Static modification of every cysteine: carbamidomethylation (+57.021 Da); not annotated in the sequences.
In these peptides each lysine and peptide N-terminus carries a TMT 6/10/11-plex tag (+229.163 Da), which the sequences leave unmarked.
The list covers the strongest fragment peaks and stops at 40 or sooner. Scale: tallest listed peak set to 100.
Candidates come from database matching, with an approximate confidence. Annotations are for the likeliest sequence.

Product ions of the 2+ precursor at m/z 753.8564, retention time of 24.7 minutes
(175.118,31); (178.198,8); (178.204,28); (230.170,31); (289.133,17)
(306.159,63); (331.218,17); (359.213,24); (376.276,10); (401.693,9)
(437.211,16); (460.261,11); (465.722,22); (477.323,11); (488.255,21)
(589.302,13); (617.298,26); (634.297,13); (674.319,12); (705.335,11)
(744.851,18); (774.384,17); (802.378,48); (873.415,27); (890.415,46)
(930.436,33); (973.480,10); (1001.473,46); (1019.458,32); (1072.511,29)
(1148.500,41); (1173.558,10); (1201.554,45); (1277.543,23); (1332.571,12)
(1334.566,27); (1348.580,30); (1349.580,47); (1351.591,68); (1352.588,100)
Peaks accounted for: y1 +R 175.118 | y2 +M 306.159 | y6 634.297 | y7 +A 705.335 | y9 +GQ 890.415 | y10 +E 1019.458 | y11 +E 1148.500 | b1 +E 359.213 | b2 +E 488.255 | b3 +E 617.298 | b4 +G 674.319 | b5 +Q 802.378 | b6 +A 873.415 | b7 +G 930.436 | b8 +A 1001.473 | b9 +A 1072.511 | b10 +E 1201.554 | y2-NH3 289.133 | a1 331.218 | a2 460.261 | a3 589.302 | a5 774.384 | a8 973.480 | a10 1173.558 | prec-H2O++ 744.851 | intact tag 230.170
Best hit: EEEGQAGAAEMR (almost certain)
Modified residues: only the fixed ones | Error: -0.0 ppm | Intensity explained: 63% | Backbone bonds with an ion: 11 of 11 | Source protein: CDK5 regulatory subunit-associated protein 3 (Cdk5rap3, Q99LM2) | Position in protein: 147-158 | Precursor neutral mass: 1505.698 Da

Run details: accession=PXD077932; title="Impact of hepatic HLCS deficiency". The sample was obtained from Mus musculus. Sample details: run type: fraction series; material: liver; genotype: Hlcs floxed; time: 24 h fasted; tmt mix: eGFP-injected control and iCre-injected Hlcs liver knockout; fraction: 7. Enzyme used for proteolysis: trypsin. Fragment spectra were generated by HCD and measured on Orbitrap Fusion Lumos.